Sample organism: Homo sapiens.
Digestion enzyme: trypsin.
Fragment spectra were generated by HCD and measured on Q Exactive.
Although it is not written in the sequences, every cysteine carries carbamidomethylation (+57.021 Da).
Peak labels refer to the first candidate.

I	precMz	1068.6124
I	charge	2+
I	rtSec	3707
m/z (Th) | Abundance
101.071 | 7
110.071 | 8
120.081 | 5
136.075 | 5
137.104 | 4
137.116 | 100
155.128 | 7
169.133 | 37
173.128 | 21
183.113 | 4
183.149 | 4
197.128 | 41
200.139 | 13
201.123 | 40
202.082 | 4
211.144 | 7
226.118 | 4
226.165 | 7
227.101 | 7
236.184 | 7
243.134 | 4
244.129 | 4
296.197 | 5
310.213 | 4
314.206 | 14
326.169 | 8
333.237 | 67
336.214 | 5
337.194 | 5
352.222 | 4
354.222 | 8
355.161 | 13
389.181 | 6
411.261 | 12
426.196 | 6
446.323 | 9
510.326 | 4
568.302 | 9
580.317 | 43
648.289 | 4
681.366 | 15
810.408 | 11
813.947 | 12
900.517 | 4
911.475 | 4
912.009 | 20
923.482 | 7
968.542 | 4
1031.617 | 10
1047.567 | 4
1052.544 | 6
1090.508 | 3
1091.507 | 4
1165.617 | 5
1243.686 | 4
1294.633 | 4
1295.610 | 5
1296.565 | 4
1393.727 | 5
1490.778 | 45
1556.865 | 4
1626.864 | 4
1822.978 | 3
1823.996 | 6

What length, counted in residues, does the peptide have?
Length: 19 residues.

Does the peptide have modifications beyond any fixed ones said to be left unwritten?
Yes. On the peptide: a heavy SILAC label on K6 and a heavy SILAC label on K19.

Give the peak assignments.
101.071 immonium Q
137.116 y(1)-H2O
155.128 y(1)
169.133 int(PV-CO)
173.128 a(2)
183.113 b(2)-H2O
183.149 int(LP-CO)
197.128 int(PV)
201.123 b(2)
211.144 int(LP)
226.165 y(2)
227.101 int(PE)
236.184 int(VK[Label:13C(6)15N(2)])
243.134 int(EI)
296.197 b(3)-H2O
310.213 int(LPV)
314.206 b(3)
326.169 int(PVE)
333.237 int(PVK[Label:13C(6)15N(2)])
336.214 y(3)-H2O
337.194 y(3)-NH3
354.222 y(3)
355.161 int(PEQ)
411.261 b(4)
426.196 int(PEQA)
446.323 int(LPVK[Label:13C(6)15N(2)])
510.326 b(5)
580.317 y(5)
681.366 y(6)
810.408 y(7)
813.947 y(14) 2+
912.009 y(16) 2+
923.482 y(8)
968.542 y(17) 2+
1052.544 y(9)
1165.617 y(10)
1393.727 y(12)
1490.778 y(13)

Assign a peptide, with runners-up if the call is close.
SLLPVK[Label:13C(6)15N(2)]PVEIEIETPEQAK[Label:13C(6)15N(2)] - almost certain, 99%

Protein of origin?
DNA repair protein complementing XP-C cells (XPC, Q01831), residues 156 to 174.

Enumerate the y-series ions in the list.
y1, y2, y3, y5, y6, y7, y8, y9, y10, y12, y13, y14, y16 and y17.